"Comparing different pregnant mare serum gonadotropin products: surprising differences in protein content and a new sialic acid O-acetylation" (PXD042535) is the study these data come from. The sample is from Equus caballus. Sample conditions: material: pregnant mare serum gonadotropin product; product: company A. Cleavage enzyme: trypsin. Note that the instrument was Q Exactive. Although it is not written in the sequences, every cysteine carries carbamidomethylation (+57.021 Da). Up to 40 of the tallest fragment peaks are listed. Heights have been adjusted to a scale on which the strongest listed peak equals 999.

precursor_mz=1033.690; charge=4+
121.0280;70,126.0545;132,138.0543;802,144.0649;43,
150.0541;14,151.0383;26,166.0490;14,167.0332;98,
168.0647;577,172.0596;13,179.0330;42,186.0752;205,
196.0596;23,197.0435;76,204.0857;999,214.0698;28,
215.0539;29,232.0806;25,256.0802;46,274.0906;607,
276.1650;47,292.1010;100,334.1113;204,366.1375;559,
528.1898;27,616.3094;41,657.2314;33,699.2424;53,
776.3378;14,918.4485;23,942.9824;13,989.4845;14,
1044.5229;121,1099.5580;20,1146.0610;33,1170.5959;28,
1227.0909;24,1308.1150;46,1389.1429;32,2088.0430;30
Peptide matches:
1. KVCLDCPLLAPLNDTR with an N-glycan of about 2246 Da, composition not settled, taking the precursor as the M+1 isotope peak [fairly high]
Neutral mass: 4130.731 Da
Fragment annotation:
121.0280;70 <?>,126.0545;132 <?>,138.0543;802 <HexNAc fragment>,144.0649;43 <HexNAc fragment>,
150.0541;14 <?>,151.0383;26 <?>,166.0490;14 <?>,167.0332;98 <?>,
168.0647;577 <HexNAc-2H2O>,172.0596;13 <?>,179.0330;42 <?>,186.0752;205 <HexNAc-H2O>,
196.0596;23 <?>,197.0435;76 <?>,204.0857;999 <HexNAc>,214.0698;28 <?>,
215.0539;29 <?>,232.0806;25 <?>,256.0802;46 <?>,274.0906;607 <NeuAc-H2O>,
276.1650;47 <y(2)>,292.1010;100 <NeuAc>,334.1113;204 <?>,366.1375;559 <HexHexNAc>,
528.1898;27 <Hex2HexNAc>,616.3094;41 <b(5)>,657.2314;33 <HexHexNAcNeuAc>,699.2424;53 <?>,
776.3378;14 <b(6)>,918.4485;23 <?>,942.9824;13 <Y0++>,989.4845;14 <?>,
1044.5229;121 <Y1++>,1099.5580;20 <b(9)>,1146.0610;33 <Y2++>,1170.5959;28 <b(10)>,
1227.0909;24 <Y3++>,1308.1150;46 <Y4++>,1389.1429;32 <Y5++>,2088.0430;30 <Y1>